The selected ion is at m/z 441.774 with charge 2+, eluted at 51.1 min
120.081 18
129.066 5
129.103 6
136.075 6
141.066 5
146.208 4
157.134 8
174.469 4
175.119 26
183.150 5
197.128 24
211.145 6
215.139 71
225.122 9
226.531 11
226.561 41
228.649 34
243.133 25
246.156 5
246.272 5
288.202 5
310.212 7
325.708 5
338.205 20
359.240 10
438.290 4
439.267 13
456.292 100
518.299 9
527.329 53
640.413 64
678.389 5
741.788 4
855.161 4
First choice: ELLAPLAR (0.99)
Modifications: none
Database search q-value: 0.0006
Marked peaks: y4 456.29 | a2 215.14 | y6 640.41 | y5 527.33 | y4^2 228.65 | y1 175.12 | b2 243.13 | b3-18 338.21 | y4-17 439.27 | y3 359.24 | b2-18 225.12 | int PL 211.15 | y2 246.16 | int PL-28 183.15

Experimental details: Derived from Fomitopsis pinicola. The proteins had been digested by trypsin. For these measurements the instrument was Orbitrap Exploris 480.